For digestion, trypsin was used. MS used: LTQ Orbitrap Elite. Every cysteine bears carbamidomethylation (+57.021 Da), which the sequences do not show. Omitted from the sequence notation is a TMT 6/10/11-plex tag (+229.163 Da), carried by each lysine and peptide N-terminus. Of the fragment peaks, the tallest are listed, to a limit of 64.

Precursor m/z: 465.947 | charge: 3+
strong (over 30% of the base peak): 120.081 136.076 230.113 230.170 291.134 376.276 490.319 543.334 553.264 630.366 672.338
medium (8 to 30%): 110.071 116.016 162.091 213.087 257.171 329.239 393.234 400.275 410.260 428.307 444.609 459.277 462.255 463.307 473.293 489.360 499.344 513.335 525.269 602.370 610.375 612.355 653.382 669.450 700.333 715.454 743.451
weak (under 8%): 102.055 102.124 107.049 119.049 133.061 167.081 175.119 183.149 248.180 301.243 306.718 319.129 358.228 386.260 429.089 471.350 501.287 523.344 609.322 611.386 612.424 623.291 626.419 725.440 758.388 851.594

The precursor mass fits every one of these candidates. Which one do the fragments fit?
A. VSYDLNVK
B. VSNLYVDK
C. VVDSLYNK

Option C. Matched b and y ions: 2 for A, 2 for B and 8 for C.

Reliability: 0.99
Annotation:
* 376.276 = y1 +K
* 490.319 = y2 +N
* 653.382 = y3 +Y
* 329.239 = b1 +V
* 428.307 = b2 +V
* 543.334 = b3 +D
* 630.366 = b4 +S
* 743.451 = b5 +L
* 473.293 = y2-NH3
* 612.355 = b4-H2O
* 725.440 = b5-H2O
* 301.243 = a1
* 602.370 = a4
* 715.454 = a5
* 136.076 = imm. Y
* 230.170 = whole tag